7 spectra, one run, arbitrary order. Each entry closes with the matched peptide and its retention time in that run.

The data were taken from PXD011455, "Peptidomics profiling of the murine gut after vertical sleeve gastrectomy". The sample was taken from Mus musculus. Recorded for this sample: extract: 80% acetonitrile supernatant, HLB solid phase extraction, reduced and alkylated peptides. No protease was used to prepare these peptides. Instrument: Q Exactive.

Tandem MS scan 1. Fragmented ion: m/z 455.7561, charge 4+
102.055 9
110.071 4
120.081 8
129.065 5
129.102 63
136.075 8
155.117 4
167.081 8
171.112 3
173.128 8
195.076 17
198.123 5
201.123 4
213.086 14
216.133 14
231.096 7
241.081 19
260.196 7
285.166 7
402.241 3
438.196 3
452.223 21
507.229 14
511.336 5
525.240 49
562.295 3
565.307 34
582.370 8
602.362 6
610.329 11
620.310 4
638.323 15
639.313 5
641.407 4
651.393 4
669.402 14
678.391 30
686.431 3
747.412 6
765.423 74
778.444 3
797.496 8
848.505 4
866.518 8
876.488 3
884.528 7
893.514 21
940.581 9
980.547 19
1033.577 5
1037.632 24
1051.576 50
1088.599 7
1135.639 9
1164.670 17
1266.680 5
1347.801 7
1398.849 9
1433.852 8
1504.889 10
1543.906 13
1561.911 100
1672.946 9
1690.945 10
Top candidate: EEGARLLASKSLLNRY (99%)
Fragment ions: 1561.911 y14, 765.423 y6, 1051.576 y9, 525.240 b5-H2O, 565.307 y4, 678.391 y5, 452.223 y3, 893.514 y7, 980.547 y8, 241.081 b2-H2O, 1164.670 y10, 638.323 b6-H2O, 216.133 SK internal, 1543.906 y14-H2O, 1504.889 y13, 1690.945 y15, 1672.946 y15-H2O, 102.055 a1, 173.128 SL-CO internal, 136.075 immonium Y, 1433.852 y12, 231.096 a2, 285.166 GAR internal, 747.412 y6-H2O, 639.313 b6-NH3, 129.065 GA internal, 1033.577 y9-H2O, 198.123 SK-H2O internal, 201.123 SL internal, 876.488 y7-NH3
RT (min): 42.6

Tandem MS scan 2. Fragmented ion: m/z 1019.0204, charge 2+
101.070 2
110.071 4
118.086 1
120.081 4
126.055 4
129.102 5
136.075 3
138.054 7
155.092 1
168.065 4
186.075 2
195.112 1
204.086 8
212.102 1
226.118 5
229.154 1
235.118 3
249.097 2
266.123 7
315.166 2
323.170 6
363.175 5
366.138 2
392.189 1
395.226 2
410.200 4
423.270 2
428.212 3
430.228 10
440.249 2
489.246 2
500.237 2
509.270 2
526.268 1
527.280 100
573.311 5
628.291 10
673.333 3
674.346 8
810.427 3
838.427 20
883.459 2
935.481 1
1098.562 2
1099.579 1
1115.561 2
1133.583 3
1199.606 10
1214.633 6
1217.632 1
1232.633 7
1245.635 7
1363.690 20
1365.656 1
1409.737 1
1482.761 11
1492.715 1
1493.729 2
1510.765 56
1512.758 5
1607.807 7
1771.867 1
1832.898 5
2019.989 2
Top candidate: HQPHQPLPPTVMFPPQSV (99%)
Fragment ions: 527.280 y5, 1510.765 b13, 838.427 b7, 1363.690 b12, 1482.761 a13, 628.291 b5, 1199.606 y11, 430.228 y4, 674.346 y6, 1607.807 b14, 266.123 b2, 323.170 PPQ internal, 1214.633 b11-H2O, 363.175 b3, 573.311 PHQPL internal, 226.118 QP internal, 120.081 immonium F, 110.071 immonium H, 410.200 PPQS internal, 673.333 PPTVMF internal, 235.118 PH internal, 1133.583 b10, 1115.561 b10-H2O, 101.070 immonium Q, 509.270 y5-H2O, 500.237 b4, 395.226 PPTV internal, 1493.729 b13-NH3, 249.097 b2-NH3, 315.166 y3-H2O, 1409.737 y13, 195.112 PP internal, 526.268 PPTVM internal, 118.086 y1, 935.481 b8
RT (min): 50.9

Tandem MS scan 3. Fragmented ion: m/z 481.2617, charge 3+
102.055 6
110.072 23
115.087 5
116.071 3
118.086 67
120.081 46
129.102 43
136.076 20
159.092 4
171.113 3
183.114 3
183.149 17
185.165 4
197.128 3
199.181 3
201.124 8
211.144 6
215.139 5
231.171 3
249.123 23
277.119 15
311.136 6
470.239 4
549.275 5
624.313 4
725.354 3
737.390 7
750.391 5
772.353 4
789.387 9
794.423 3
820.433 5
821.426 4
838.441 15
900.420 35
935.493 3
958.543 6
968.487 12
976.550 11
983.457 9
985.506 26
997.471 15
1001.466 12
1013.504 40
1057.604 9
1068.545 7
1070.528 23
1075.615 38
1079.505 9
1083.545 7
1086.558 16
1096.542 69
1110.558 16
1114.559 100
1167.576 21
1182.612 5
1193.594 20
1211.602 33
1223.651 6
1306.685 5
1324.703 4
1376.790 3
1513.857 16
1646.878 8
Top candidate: FEKTHEQLTPLV (99%)
Fragment ions: 1114.559 b9, 1096.542 b9-H2O, 118.086 y1, 120.081 immonium F, 1013.504 b8, 900.420 b7, 1211.602 b10, 985.506 a8, 249.123 a2, 110.072 immonium H, 1193.594 b10-H2O, 183.149 PL-CO internal, 1086.558 a9, 277.119 b2, 102.055 immonium E, 211.144 PL internal, 1306.685 b11-H2O, 215.139 LT internal, 549.275 b9-NH3++, 772.353 b6, 1324.703 b11, 197.128 LT-H2O internal, 231.171 y2
RT (min): 40.2

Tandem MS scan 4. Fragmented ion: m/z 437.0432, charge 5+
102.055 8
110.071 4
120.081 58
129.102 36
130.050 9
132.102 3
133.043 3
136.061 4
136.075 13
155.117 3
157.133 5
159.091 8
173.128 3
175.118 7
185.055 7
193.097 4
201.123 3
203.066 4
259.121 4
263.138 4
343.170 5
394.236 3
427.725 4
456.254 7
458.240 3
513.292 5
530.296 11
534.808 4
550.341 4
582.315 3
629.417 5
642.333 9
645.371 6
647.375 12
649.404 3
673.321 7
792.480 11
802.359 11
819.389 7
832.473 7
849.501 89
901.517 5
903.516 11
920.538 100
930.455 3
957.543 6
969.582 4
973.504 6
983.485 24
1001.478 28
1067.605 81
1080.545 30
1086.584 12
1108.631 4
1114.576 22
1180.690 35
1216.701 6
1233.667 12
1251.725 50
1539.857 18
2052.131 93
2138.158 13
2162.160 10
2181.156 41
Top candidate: [+42.0106]-SGRLWC[+57.0215]KAIFAGYKRGLR (99%)
Fragment ions: 920.538 y8, 2052.131 y17, 849.501 y7, 1067.605 y9, 120.081 immonium F, 1251.725 y11, 1180.690 y10, 983.485 b8-H2O, 1114.576 b9, 1539.857 y13, 136.075 immonium Y, 1086.584 a9, 802.359 b6, 903.516 y8-NH3, 792.480 y6, 130.050 b1, 642.333 b5, 102.055 a1, 159.091 immonium W, 832.473 y7-NH3, 175.118 y1, 456.254 b4, 513.292 GRLW internal, 629.417 y5, 343.170 b3, 394.236 y10+++, 133.043 immonium C(cam), 930.455 b7
RT (min): 45.7

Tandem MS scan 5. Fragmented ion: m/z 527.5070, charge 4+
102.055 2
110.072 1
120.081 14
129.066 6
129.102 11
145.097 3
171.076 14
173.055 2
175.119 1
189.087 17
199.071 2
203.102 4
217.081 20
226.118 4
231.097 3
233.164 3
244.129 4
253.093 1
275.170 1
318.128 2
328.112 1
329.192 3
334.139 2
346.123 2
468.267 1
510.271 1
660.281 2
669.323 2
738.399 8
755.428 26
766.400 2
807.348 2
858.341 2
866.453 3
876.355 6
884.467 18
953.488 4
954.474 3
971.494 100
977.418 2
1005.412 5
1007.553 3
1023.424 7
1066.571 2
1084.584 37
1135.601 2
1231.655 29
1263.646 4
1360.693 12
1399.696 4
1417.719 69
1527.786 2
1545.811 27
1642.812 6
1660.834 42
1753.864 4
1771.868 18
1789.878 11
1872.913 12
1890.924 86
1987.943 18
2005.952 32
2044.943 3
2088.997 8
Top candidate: TDTEDKGEFLSEGGGVRGPR (99%)
Fragment ions: 971.494 y10, 1890.924 y18, 1417.719 y14, 1660.834 y16, 1084.584 y11, 2005.952 y19, 1231.655 y12, 1545.811 y15, 755.428 y8, 217.081 b2, 1771.868 y17-H2O, 884.467 y9, 1987.943 y19-H2O, 189.087 a2, 120.081 immonium F, 1360.693 y13, 1872.913 y18-H2O, 1789.878 y17, 738.399 y8-NH3, 1023.424 b9, 876.355 b8, 1642.812 y16-H2O, 1005.412 b9-H2O, 203.102 TE-CO internal, 953.488 y10-H2O, 244.129 DK internal, 1399.696 y14-H2O, 231.097 TE internal, 866.453 y9-H2O, 329.192 y3, 954.474 y10-NH3, 102.055 immonium E, 858.341 b8-H2O, 199.071 b2-H2O, 346.123 DTE internal, 1066.571 y11-H2O, 669.323 y19+++, 1527.786 y15-H2O, 318.128 b3, 334.139 GEF internal, 468.267 y4-NH3, 175.119 y1, 328.112 DTE-H2O internal
RT (min): 34.9

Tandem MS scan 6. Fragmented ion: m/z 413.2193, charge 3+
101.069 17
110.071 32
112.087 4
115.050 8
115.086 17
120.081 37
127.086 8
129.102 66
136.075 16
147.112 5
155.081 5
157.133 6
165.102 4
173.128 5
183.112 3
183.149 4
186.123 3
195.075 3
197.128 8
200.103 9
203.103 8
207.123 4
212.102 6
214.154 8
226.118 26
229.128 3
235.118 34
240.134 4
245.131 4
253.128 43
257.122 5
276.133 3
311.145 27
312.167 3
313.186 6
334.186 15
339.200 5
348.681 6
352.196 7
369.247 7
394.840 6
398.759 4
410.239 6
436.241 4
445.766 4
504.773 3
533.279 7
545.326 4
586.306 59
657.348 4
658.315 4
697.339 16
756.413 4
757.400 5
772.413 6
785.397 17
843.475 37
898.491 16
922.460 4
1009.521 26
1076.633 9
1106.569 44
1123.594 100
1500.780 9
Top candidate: GGPQIAQPHVPH (99%)
Fragment ions: 1123.594 y10, 586.306 y5, 1106.569 y10-NH3, 253.128 y2, 235.118 y2-H2O, 110.071 immonium H, 226.118 PQ internal, 1009.521 y9-NH3, 101.069 immonium Q, 785.397 y7, 697.339 y6-NH3, 898.491 y8, 334.186 y3-H2O, 200.103 AQ internal, 115.050 b2, 197.128 VP internal, 127.086 GP-CO internal, 533.279 b11-NH3++, 352.196 y3, 313.186 QIA internal, 410.239 PQIA internal, 212.102 b3, 155.081 GP internal, 339.200 PQI internal, 245.131 y4++
RT (min): 32.1

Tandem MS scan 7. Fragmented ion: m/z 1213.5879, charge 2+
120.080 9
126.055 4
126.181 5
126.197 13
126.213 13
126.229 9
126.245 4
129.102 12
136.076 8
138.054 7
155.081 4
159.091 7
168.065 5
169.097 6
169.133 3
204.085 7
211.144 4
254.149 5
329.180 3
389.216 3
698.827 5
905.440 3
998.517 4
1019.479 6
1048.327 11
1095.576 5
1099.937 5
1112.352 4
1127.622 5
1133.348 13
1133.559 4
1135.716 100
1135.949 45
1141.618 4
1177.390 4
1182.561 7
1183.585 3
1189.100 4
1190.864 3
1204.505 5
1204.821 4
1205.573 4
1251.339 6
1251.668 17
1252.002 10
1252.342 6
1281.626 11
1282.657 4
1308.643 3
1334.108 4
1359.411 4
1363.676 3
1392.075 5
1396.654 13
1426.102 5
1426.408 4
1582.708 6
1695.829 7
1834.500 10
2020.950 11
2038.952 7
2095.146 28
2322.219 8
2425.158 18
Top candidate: PGVYTKVC[+57.0215]NYVDWIQNTIAAN (90%)
Fragment ions: 1396.654 b12, 1281.626 b11, 2020.950 b17-H2O, 136.076 immonium Y, 1695.829 b14, 159.091 immonium W, 1182.561 b10, 2038.952 b17, 1019.479 b9, 1582.708 b13, 698.827 b12++, 254.149 b3, 155.081 b2, 905.440 b8
RT (min): 69.9